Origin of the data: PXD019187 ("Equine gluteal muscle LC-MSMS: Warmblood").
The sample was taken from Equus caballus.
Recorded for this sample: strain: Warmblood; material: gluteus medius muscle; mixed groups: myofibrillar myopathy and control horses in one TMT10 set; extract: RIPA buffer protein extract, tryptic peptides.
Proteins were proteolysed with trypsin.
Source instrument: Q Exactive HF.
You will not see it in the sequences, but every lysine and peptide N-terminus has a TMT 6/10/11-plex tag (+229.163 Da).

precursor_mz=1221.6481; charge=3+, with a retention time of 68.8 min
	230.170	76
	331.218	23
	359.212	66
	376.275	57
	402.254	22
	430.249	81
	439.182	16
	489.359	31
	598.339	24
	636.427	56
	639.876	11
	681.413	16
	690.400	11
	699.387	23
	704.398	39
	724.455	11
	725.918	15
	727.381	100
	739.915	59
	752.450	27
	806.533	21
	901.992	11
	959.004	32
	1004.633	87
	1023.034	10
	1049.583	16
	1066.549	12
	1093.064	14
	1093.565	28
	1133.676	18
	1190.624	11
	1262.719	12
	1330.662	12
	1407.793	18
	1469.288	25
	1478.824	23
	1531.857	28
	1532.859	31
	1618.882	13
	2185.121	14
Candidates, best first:
  EAPAEPPKEAPPEDQSPTAEEPTGIFLK, probability 99%
Modifications: only the fixed ones; Theoretical neutral mass: 3661.9336 Da; Share of listed intensity explained: 91%; Bond coverage: 17 of 27; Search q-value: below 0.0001; Protein: Myosin-binding protein C, fast-type (MYBPC2, A0A9L0SFH1); Location: 71-98; Neutral mass: 3661.922 Da
Matched peaks: y1 376.275, y2 489.359, y3 636.427, y5 806.533, y7 1004.633, y8 1133.676, y9 1262.719, y12 1531.857, y13 1618.882, y18 2185.121, y18++ 1093.064, b1 359.212, b2 430.249, b4 598.339, b5 727.381, b8++ 639.876, b9 1407.793, b9++ 704.398, b10 1478.824, b10++ 739.915, b14++ 959.004, b15++ 1023.034, b16++ 1066.549, a1 331.218, a2 402.254, a5 699.387, PPED internal 439.182, EPPK internal 681.413, PPKEA internal 752.450, whole tag 230.170, y18++ iso1 1093.565, y12 iso1 1532.859